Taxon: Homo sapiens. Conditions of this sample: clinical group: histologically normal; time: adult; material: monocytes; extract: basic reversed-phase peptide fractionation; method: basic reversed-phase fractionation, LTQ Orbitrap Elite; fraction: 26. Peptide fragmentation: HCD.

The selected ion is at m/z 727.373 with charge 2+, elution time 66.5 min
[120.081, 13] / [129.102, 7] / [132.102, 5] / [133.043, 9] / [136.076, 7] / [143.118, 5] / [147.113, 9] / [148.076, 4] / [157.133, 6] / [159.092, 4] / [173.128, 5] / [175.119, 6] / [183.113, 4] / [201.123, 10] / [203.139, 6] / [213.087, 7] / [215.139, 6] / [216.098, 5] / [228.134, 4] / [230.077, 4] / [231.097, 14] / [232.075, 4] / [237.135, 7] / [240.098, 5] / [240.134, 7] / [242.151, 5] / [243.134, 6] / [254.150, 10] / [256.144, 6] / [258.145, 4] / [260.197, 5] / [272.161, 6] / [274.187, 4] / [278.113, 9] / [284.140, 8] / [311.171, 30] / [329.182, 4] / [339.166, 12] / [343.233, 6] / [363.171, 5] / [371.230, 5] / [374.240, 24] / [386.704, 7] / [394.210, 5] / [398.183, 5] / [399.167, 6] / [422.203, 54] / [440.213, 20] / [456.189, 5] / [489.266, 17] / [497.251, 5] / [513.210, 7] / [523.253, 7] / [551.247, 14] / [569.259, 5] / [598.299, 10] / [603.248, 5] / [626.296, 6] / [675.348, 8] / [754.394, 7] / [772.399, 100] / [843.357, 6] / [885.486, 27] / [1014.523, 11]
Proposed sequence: [Gln->pyro-Glu]-QGGLTELPWDGGLK, 0.99
PTMs: cyclisation to pyroglutamate on the N-terminus
Chemical formula: C66H100N16O21
Monoisotopic mass: 1452.7249 Da
Bonds covered: 9 of 13
Protein: Glycerol-3-phosphate acyltransferase 3 (GPAT3, Q53EU6)
Measured neutral mass: 1452.731 Da
Stretches of unproven order: Q1-L4
Annotation: 129.102 -> y(1)-H2O, 147.113 -> y(1), 159.092 -> imm. W, 213.087 -> int TE-H2O, 215.139 -> int LT, 228.134 -> int GGL, 230.077 -> int DGG, 231.097 -> int TE, 243.134 -> int EL, 254.150 -> int GLT-H2O, 256.144 -> int PW-CO, 260.197 -> y(2), 272.161 -> int GLT, 284.140 -> int PW, 311.171 -> a(4), 329.182 -> int GGLT, 339.166 -> b(4), 374.240 -> y(4), 386.704 -> y(7)²⁺, 399.167 -> int PWD, 422.203 -> b(5)-H2O, 440.213 -> b(5), 456.189 -> int PWDG, 489.266 -> y(5), 513.210 -> int PWDGG, 551.247 -> b(6)-H2O, 569.259 -> b(6), 626.296 -> int PWDGGL, 675.348 -> y(6), 754.394 -> y(7)-H2O, 772.399 -> y(7), 885.486 -> y(8), 1014.523 -> y(9)